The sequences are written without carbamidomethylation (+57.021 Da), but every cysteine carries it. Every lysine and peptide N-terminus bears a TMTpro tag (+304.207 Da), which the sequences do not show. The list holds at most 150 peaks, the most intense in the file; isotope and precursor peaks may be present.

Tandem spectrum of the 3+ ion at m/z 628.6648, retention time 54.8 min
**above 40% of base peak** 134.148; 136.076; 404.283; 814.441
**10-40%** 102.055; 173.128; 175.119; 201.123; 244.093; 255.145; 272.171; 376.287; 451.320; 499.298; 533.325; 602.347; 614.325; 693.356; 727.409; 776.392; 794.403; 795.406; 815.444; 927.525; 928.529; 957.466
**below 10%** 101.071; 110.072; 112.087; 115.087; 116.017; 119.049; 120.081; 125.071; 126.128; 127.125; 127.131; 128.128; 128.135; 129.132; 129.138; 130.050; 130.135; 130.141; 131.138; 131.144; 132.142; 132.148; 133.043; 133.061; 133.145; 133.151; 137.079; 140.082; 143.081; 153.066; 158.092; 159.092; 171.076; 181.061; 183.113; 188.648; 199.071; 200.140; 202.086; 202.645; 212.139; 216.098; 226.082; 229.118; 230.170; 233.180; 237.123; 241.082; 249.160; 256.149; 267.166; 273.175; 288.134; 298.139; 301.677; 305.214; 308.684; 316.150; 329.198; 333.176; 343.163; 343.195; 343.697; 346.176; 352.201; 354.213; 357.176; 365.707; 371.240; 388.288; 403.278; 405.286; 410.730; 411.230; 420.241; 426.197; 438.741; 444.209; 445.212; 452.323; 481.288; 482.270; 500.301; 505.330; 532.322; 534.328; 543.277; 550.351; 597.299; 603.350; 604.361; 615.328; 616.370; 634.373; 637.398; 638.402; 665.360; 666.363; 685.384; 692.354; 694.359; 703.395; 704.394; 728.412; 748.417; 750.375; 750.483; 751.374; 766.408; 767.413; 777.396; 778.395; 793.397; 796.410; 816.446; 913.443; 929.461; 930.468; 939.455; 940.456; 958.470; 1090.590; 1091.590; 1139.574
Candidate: VECTYISIDQVPR [99%]
Mass error: -3.1 ppm; Share of listed intensity explained: 80%; Bond coverage: 12 of 12; Protein match: Secernin-1 (SCRN1, Q12765); Organism: Homo sapiens; Observed mass: 1882.973 Da; Residues whose order the peaks leave open: none
Peak annotations: 136.076: immonium Y | 134.148: reporter ion | 814.441: y7 | 404.283: b1 | 499.298: y4 | 533.325: b2 | 794.403: b4 | 272.171: y2 | 255.145: y2-NH3 | 815.444: y7+i | 776.392: b4-H2O | 614.325: y5 | 693.356: b3 | 927.525: y8 | 173.128: int(IS-CO) | 102.055: immonium E | 175.119: y1 | 727.409: y6 | 928.529: y8+i | 244.093: int(DQ) | 201.123: int(IS) | 376.287: a1 | 957.466: b5 | 795.406: b4+i | 133.145: reporter ion | 129.132: reporter ion | 128.135: reporter ion | 500.301: y4+i | 133.043: immonium C(cam) | 128.128: reporter ion | 766.408: a4 | 127.131: reporter ion | 534.328: b2+i | 130.135: reporter ion | 132.142: reporter ion | 305.214: intact tag | 126.128: reporter ion | 137.079: immonium Y+i | 127.125: reporter ion | 129.138: reporter ion | 131.144: reporter ion | 132.148: reporter ion | 133.151: reporter ion | 131.138: reporter ion | 130.141: reporter ion | 777.396: b4-H2O+i | 665.360: a3 | 444.209: int(SIDQ) | 694.359: b3+i | 615.328: y5+i | 405.286: b1+i | 481.288: y4-H2O | 482.270: y4-NH3 | 371.240: y3 | 728.412: y6+i | 958.470: b5+i | 1090.590: y9 | 316.150: int(SID) | 816.446: y7+2i | 505.330: a2 | 357.176: int(IDQ) | 101.071: immonium Q | 158.092: y1-NH3 | 939.455: b5-H2O | 256.149: y2-NH3+i | 112.087: immonium R-NH3 | 273.175: y2+i | 767.413: a4+i | 796.410: b4+2i | 1091.590: y9+i | 183.113: int(IS-H2O) | 343.163: int(DQV) | 354.213: y3-NH3 | 940.456: b5-H2O+i | 229.118: int(ID) | 666.363: a3+i | 298.139: int(SID-H2O) | 597.299: y5-NH3 | 216.098: int(DQ-CO) | 778.395: b4-H2O+2i | 445.212: int(SIDQ)+i | 1139.574: b7-H2O

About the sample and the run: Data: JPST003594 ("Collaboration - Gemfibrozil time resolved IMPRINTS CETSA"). Derived from Homo sapiens. Protein cleavage by trypsin. Instrument and fragmentation method: Q Exactive, HCD.